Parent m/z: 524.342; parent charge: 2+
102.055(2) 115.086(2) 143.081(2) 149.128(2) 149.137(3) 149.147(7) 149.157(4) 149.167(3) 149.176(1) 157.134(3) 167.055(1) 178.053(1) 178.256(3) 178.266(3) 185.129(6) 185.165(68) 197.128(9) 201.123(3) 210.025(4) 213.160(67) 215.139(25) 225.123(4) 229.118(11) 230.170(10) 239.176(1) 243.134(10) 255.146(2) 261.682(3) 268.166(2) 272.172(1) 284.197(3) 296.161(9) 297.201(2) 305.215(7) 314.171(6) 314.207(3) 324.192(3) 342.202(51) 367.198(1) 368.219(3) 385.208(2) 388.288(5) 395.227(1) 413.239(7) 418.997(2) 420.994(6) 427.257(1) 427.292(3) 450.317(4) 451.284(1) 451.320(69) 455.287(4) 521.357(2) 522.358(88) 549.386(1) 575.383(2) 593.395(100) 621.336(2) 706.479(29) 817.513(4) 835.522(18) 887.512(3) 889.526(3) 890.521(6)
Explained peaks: 451.320 y1 +K[TMTpro], 522.358 y2 +A, 593.395 y3 +A, 706.479 y4 +I, 835.522 y5 +E, 213.160 b2 +LV, 342.202 b3 +E, 455.287 b4 +I, 575.383 y3-H2O, 817.513 y5-H2O, 324.192 b3-H2O, 185.165 a2, 314.207 a3, 427.292 a4, 115.086 int AA-CO, 143.081 int AA, 157.134 int IA-CO, 185.129 int IA, 201.123 int VE-CO, 215.139 int EI-CO, 225.123 int EI-H2O, 229.118 int VE, 243.134 int EI, 296.161 int EIA-H2O, 314.171 int EIA, 385.208 int EIAA, 413.239 int VEIA, 102.055 imm E, 305.215 whole tag
Possible sequences:
* LVEIAAK[TMTpro]: 0.98
PTMs: a TMTpro tag on K7; Formula: C42[13C]7H87N9[15N]2O13; Monoisotopic mass: 1046.6660 Da; Share of listed intensity explained: 85%; Backbone bonds with an ion: 5 of 6; Observed mass: 1046.669 Da; Residues whose order the peaks leave open: L1-V2

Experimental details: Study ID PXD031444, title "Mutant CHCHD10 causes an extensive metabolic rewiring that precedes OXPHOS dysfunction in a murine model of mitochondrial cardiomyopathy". The sample was sourced from Mus musculus. The proteins were cleaved with trypsin. Fragmentation: HCD; instrument: Orbitrap Fusion Lumos.